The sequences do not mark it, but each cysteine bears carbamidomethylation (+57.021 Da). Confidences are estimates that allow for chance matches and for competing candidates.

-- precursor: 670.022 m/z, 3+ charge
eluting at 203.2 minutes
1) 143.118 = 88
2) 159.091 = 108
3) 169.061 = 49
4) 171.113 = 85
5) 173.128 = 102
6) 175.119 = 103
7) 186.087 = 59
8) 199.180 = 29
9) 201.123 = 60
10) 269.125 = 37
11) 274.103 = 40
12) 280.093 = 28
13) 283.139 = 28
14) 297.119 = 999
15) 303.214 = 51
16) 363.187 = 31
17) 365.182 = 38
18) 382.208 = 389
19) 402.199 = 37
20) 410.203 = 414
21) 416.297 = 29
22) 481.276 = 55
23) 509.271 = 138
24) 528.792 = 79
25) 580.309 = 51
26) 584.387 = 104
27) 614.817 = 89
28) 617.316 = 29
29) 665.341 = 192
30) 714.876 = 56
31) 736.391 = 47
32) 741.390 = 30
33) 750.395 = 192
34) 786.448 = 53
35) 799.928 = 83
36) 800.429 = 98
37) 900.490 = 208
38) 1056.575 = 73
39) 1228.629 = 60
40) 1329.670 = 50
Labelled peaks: y1 = 175.119, y2 = 303.214, y3 = 416.297, y5 = 584.387, y7 = 786.448, y8 = 900.490, y10 = 1056.575, y10 2+ = 528.792, y12 = 1228.629, y12 2+ = 614.817, y13 = 1329.670, y13 2+ = 665.341, y14 2+ = 714.876, y15 2+ = 750.395, y16 2+ = 799.928, b2 = 169.061, b3 = 297.119, b4 = 410.203, b5 = 509.271, b6 = 580.309, y15-H2O 2+ = 741.390, b3-NH3 = 280.093, a3 = 269.125, a4 = 382.208, a5 = 481.276, internal VA-CO = 143.118, internal VA = 171.113, internal VT-CO = 173.128, internal GQ = 186.087, internal VT = 201.123, internal TGD = 274.103, y16 2+ iso1 = 800.429
Possible peptides:
* (pyro)-QGQIVAVTGDGVNDSPALKR - confident
Elemental formula: C85H142N26O30; Calculated monoisotopic mass: 2007.0385 Da; Backbone bonds with an ion: 14 of 19; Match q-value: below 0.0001; Protein match: Sodium/potassium-transporting ATPase subunit alpha (TRIADDRAFT_63163, B3RIH3); Location: 675-694; Observed mass: 2007.044 Da; Order not shown by the fragments: Q1-G2, G9-D10, G11-V12, D14-S15, P16-A17

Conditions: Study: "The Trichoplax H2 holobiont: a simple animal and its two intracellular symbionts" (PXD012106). This one is from Trichoplax sp. H2. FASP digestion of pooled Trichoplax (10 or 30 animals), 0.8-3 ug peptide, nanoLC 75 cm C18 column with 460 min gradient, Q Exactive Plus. Recorded for this sample: material: whole animals. Cleavage enzyme: trypsin. Fragmentation type: HCD.